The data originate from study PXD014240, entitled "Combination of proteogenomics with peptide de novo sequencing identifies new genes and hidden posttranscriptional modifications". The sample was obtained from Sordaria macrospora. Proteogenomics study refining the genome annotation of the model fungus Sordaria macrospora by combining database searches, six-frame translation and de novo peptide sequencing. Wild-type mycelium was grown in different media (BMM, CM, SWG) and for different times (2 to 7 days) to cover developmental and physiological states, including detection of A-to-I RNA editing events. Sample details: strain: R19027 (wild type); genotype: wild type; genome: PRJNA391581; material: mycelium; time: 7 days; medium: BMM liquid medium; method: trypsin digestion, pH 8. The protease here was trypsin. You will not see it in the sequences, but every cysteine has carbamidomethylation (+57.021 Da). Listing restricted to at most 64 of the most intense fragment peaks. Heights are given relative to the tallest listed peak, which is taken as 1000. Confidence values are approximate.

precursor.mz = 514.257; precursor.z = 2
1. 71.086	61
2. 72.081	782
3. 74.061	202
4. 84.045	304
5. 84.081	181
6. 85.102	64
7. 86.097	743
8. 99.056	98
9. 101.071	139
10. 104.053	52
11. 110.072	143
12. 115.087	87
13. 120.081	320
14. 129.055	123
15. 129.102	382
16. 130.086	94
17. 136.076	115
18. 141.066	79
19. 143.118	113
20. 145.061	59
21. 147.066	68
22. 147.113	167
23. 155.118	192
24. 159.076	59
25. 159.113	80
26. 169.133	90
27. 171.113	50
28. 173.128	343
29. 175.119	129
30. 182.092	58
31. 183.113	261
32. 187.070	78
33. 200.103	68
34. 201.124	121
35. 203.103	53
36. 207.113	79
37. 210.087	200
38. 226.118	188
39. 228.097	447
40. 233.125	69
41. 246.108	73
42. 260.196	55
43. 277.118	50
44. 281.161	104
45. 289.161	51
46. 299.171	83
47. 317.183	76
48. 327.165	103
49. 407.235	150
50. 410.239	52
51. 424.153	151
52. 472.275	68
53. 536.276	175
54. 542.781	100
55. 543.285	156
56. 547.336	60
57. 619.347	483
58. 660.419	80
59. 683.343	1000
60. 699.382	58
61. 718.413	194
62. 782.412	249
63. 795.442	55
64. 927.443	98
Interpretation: GSTVFEM[+15.9949]IK (0.90)
Modifications: oxidation on M7 | Matched intensity: 68% | Cleavages seen: 7 of 8 | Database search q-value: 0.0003 | Measured neutral mass: 1026.499 Da
Fragment assignments: imm V at 72.08, imm T at 74.06, imm E-H2O at 84.05, imm K-NH3 at 84.08, imm L/I at 86.10, imm M at 104.05, imm F at 120.08, y1-H2O at 129.10, y1-NH3 at 130.09, b2 at 145.06, y1 at 147.11, int TV-CO at 173.13, int TV-H2O at 183.11, int TV at 201.12, b3-H2O at 228.10, b3 at 246.11, y2 at 260.20, int FE at 277.12, b4-H2O at 327.17, y3 at 407.24, int FEM[+15.9949] at 424.15, y4-CH4SO at 472.28, y4 at 536.28, y5-CH4SO at 619.35, y5 at 683.34, y6-CH4SO at 718.41, y6 at 782.41